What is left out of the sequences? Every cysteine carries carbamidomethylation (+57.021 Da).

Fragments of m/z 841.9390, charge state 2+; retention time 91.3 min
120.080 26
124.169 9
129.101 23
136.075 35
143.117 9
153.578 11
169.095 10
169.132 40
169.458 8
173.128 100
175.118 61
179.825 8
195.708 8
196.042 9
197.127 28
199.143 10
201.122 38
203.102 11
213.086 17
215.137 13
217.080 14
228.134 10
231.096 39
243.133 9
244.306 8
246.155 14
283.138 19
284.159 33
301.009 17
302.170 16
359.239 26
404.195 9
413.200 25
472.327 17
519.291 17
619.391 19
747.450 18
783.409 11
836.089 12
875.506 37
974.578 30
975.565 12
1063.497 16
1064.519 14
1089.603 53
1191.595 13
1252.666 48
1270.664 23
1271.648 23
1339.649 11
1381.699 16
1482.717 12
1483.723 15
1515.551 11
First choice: SLTEYDVQQFILAR (firm, 99%)
Elemental formula: C76H119N19O24; Monoisotopic mass: 1681.8675 Da; Protein match: Peptidase M24 (NITMOv2_0188, A0A0K2G6Q5); Organism: Nitrospira moscoviensis
Fragment matches:
120.080 26 imm F
124.169 9 unassigned
129.101 23 unassigned
136.075 35 imm Y
143.117 9 unassigned
153.578 11 unassigned
169.095 10 unassigned
169.132 40 unassigned
169.458 8 unassigned
173.128 100 a2
175.118 61 y1
179.825 8 unassigned
195.708 8 unassigned
196.042 9 unassigned
197.127 28 internal LT-H2O
199.143 10 unassigned
201.122 38 b2
203.102 11 internal TE-CO
213.086 17 internal TE-H2O
215.137 13 internal LT
217.080 14 unassigned
228.134 10 internal VQ
231.096 39 internal TE
243.133 9 unassigned
244.306 8 unassigned
246.155 14 y2
283.138 19 unassigned
284.159 33 b3-H2O
301.009 17 unassigned
302.170 16 b3
359.239 26 y3
404.195 9 internal QQF
413.200 25 b4-H2O
472.327 17 y4
519.291 17 unassigned
619.391 19 y5
747.450 18 y6
783.409 11 unassigned
836.089 12 unassigned
875.506 37 y7
974.578 30 y8
975.565 12 unassigned
1063.497 16 unassigned
1064.519 14 unassigned
1089.603 53 y9
1191.595 13 unassigned
1252.666 48 y10
1270.664 23 unassigned
1271.648 23 unassigned
1339.649 11 unassigned
1381.699 16 y11
1482.717 12 unassigned
1483.723 15 unassigned
1515.551 11 unassigned

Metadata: Sample organism: Nitrospira moscoviensis. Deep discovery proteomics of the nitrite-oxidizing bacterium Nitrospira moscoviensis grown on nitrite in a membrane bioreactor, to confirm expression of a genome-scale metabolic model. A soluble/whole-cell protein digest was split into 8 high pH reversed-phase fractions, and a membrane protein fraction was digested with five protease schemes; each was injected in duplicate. Experimental condition: run type: fraction series; strain: M-1; genome: NZ_CP011801.1; material: cells; medium: NOB mineral salts medium with nitrite; setting: membrane bioreactor, steady state; extract: soluble protein fraction, high pH reversed-phase fractionated; fraction: high pH fraction 8. Digestion was done with trypsin. The data come from Q Exactive.